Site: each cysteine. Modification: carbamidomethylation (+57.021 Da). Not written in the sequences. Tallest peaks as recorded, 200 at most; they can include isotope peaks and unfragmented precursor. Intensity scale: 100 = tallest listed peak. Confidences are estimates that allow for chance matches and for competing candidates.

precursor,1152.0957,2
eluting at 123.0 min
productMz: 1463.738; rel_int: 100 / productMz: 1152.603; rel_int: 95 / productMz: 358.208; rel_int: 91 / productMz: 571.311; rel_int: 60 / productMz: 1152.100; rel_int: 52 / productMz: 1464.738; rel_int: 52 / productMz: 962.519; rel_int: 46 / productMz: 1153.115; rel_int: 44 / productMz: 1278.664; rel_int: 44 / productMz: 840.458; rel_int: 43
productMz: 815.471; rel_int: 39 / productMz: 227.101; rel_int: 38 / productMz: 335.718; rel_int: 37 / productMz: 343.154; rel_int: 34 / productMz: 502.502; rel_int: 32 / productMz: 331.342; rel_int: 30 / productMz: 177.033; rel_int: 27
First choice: PETTGIQIWSEVFTVEKPGGK (confidence 90%)
Molecular formula: C105H163N25O33; Error: -3.3 ppm; Share of listed intensity explained: 64%; Bonds covered: 5 of 20; Species: Homo sapiens; Measured neutral mass: 2302.177 Da; Peptide ends: one end was not made by the enzyme
Labelled peaks: 227.101 b(2), 358.208 y(4), 815.471 y(8), 840.458 b(8), 962.519 y(9), 1152.100 precursor^2, 1152.603 precursor^2 13C, 1463.738 y(13), 1464.738 y(13) 13C

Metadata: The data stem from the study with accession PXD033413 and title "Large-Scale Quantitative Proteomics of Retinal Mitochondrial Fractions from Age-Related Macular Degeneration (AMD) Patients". The sample analysed here came from Homo sapiens. Label-free quantitative proteomics of organelle (mitochondria)-enriched fractions of retinal pigment epithelium from human donor eyes, comparing donors without AMD (Minnesota Grading System stage 1) with donors with early AMD (stage 2). The aim is to find dysregulation of the RPE mitochondrial proteome during the transition from healthy aging to early AMD. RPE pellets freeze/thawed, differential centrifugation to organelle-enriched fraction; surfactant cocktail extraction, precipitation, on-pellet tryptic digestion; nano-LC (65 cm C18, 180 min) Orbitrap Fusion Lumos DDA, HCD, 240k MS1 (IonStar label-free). Experimental condition: material: retinal pigment epithelium, organelle-enriched fraction; clinical group: early AMD (Minnesota Grading System stage 2). The sample was digested using trypsin. Instrument = Orbitrap Fusion Lumos.